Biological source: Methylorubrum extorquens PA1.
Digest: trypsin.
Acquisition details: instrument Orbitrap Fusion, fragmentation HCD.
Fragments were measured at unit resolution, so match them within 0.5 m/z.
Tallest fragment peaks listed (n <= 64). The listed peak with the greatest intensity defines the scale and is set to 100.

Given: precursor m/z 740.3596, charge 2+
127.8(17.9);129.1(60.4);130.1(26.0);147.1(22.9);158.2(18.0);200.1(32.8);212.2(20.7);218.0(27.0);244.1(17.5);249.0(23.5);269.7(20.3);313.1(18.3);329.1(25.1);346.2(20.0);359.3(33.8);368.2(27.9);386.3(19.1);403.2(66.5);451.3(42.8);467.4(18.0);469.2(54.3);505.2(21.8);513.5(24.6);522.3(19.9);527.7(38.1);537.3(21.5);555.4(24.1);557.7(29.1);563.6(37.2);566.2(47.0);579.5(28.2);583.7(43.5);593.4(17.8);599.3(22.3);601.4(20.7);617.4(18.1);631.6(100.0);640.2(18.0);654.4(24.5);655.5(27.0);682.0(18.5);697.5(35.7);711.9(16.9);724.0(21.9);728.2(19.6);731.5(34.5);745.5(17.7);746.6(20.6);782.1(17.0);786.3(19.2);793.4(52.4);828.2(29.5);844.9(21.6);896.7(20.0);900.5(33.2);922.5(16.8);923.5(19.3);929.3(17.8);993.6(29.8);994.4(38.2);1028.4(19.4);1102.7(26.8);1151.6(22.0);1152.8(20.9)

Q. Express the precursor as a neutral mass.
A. The calculation (m/z − 1.00728) × 2 returns 1478.705 Da.

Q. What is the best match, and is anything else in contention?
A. {"EAQGTAENLYGQAK": "99%"}

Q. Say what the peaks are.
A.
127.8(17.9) [?];129.1(60.4) [y1-H2O];130.1(26.0) [?];147.1(22.9) [y1];158.2(18.0) [?];200.1(32.8) [y2-H2O];212.2(20.7) [?];218.0(27.0) [y2];244.1(17.5) [?];249.0(23.5) [?];269.7(20.3) [?];313.1(18.3) [?];329.1(25.1) [b3];346.2(20.0) [y3];359.3(33.8) [?];368.2(27.9) [b4-H2O];386.3(19.1) [b4 or y4-NH3];403.2(66.5) [y4];451.3(42.8) [?];467.4(18.0) [?];469.2(54.3) [b5-H2O];505.2(21.8) [?];513.5(24.6) [?];522.3(19.9) [?];527.7(38.1) [?];537.3(21.5) [?];555.4(24.1) [?];557.7(29.1) [?];563.6(37.2) [?];566.2(47.0) [y5];579.5(28.2) [?];583.7(43.5) [?];593.4(17.8) [?];599.3(22.3) [?];601.4(20.7) [?];617.4(18.1) [?];631.6(100.0) [?];640.2(18.0) [?];654.4(24.5) [?];655.5(27.0) [?];682.0(18.5) [?];697.5(35.7) [?];711.9(16.9) [?];724.0(21.9) [?];728.2(19.6) [?];731.5(34.5) [p-H2O++];745.5(17.7) [?];746.6(20.6) [?];782.1(17.0) [?];786.3(19.2) [?];793.4(52.4) [y7];828.2(29.5) [?];844.9(21.6) [?];896.7(20.0) [?];900.5(33.2) [?];922.5(16.8) [y8];923.5(19.3) [?];929.3(17.8) [?];993.6(29.8) [y9];994.4(38.2) [?];1028.4(19.4) [?];1102.7(26.8) [?];1151.6(22.0) [y11];1152.8(20.9) [?]

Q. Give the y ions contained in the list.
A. y1, y2, y3, y4, y5, y7, y8, y9 and y11.

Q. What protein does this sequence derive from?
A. DUF883 family protein (KEC54_01730, A0AAX3WGD2), residues 39 to 52; the same sequence is also encoded elsewhere (other genes: 1).